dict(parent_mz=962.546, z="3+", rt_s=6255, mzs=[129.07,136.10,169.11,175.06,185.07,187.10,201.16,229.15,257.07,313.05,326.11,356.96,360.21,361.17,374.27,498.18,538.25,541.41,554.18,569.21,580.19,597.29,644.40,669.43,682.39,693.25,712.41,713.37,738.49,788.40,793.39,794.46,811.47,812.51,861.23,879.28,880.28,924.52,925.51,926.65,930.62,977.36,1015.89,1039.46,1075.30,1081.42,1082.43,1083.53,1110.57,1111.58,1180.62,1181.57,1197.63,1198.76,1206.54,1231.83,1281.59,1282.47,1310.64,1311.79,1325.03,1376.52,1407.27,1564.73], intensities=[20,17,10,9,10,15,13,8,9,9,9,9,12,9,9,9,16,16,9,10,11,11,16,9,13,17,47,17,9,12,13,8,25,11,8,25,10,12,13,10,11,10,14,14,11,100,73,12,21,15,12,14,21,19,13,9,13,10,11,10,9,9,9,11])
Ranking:
* AIQQQIENPLAQQILSGELVPGK(+43.01)VIR | 0.90
PTMs: carbamylation on K23; Calculated monoisotopic mass: 2884.6134 Da; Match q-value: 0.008
Matched peaks: 712.41 (y6), 811.47 (y7 or b7), 1197.63 (y11), 1110.57 (y10), 1198.76 (y11 13C), 713.37 (y6 13C), 1111.58 (y10 13C), 925.51 (b8), 793.39 (b7-H2O or y7-H2O), 1206.54 (b11), 682.39 (b6), 788.40 (b14(2+)), 1180.62 (y11-NH3), 924.52 (y8), 597.29 (y5-H2O), 1310.64 (y12), 1311.79 (y12 13C), 569.21 (b5), 185.07 (b2), 313.05 (b3), 175.06 (y1), 356.96 (y6(2+))

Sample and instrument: Digested with trypsin. The spectra come from Orbitrap Fusion, and fragmentation was by HCD. Fragment masses are of low resolution, good to about 0.5 m/z.